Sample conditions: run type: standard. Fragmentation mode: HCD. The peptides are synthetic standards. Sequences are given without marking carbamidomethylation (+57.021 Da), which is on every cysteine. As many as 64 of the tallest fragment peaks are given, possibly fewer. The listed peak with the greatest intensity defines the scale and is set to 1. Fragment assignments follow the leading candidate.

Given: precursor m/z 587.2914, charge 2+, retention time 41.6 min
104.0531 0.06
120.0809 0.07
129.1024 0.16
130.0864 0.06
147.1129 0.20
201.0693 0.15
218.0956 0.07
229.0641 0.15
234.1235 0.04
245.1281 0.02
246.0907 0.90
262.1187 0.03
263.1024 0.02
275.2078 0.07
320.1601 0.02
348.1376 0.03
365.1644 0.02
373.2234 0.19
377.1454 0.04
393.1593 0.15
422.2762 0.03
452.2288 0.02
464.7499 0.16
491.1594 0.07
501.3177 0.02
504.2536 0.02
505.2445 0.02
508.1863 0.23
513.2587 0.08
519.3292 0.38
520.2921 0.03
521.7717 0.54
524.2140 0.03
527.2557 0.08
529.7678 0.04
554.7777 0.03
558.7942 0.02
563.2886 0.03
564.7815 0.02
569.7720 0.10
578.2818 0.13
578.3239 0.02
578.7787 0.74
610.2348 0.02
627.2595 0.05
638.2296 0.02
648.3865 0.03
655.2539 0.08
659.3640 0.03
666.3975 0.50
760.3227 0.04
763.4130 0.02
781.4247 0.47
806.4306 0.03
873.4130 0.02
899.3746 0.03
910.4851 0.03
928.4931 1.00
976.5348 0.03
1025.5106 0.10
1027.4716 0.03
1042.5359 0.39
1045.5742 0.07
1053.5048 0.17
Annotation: 147.1129: y1 | 275.2078: y2 | 422.2762: y3 | 519.3292: y4 | 666.3975: y5 | 781.4247: y6 | 928.4931: y7 | 464.7499: y7(2+) | 1042.5359: y8 | 521.7717: y8(2+) | 246.0907: b2 | 393.1593: b3 | 508.1863: b4 | 655.2539: b5 | 899.3746: b7 | 1027.4716: b8 | 129.1024: y1-18 | 130.0864: y1-17 | 501.3177: y4-18 | 763.4130: y6-18 | 910.4851: y7-18 | 1025.5106: y8-17 | 513.2587: y8-17(2+) | 229.0641: b2-17 | 491.1594: b4-17 | 638.2296: b5-17 | 218.0956: a2 | 365.1644: a3 | 627.2595: a5 | 578.2818: precursor-18(2+) | 578.7787: precursor-17(2+) | 234.1235: internal NF-28 | 245.1281: internal FP | 262.1187: internal NF | 263.1024: internal FD | 373.2234: internal PFK | 377.1454: internal NFD | 520.2921: internal FPFK | 524.2140: internal NFDF | 104.0531: immonium M | 120.0809: immonium F
Assignment: MNFDFPFKK 0.99
Molecular formula: C57H80N12O13S
Theoretical neutral mass: 1172.5689 Da